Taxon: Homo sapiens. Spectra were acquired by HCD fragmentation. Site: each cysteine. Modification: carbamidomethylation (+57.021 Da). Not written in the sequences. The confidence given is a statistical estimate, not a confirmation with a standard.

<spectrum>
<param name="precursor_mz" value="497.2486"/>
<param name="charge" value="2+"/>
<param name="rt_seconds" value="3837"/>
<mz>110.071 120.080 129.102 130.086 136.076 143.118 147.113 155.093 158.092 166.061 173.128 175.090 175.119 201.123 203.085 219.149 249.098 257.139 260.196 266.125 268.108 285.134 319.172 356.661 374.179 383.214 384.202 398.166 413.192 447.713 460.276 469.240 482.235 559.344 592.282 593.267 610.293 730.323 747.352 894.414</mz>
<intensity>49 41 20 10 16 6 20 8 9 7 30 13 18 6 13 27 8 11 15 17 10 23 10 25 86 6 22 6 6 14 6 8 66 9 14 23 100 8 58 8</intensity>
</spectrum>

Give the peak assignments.
H immonium at 110.071, F immonium at 120.080, Y immonium at 136.076, y1-NH3 at 158.092, y1 at 175.119, a2 at 219.149, internal FH-CO at 257.139, internal HQ at 266.125, internal FH at 285.134, y3 at 319.172, y6++ at 374.179, b3 at 384.202, internal FHQ at 413.192, y7++ at 447.713, y4 at 482.235, y5-H2O at 592.282, y5-NH3 at 593.267, y5 at 610.293, y6-NH3 at 730.323, y6 at 747.352, y7 at 894.414

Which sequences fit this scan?
  VFHQYSGR - 99%

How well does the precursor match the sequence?
The calculated value is m/z 497.2487, and the resulting error is -0.2 ppm.

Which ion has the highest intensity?
For m/z 610.293, the assignment is y5: the last 5 residues (QYSGR), charge 1+.

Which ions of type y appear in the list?
y1, y3, y4, y5, y6 and y7.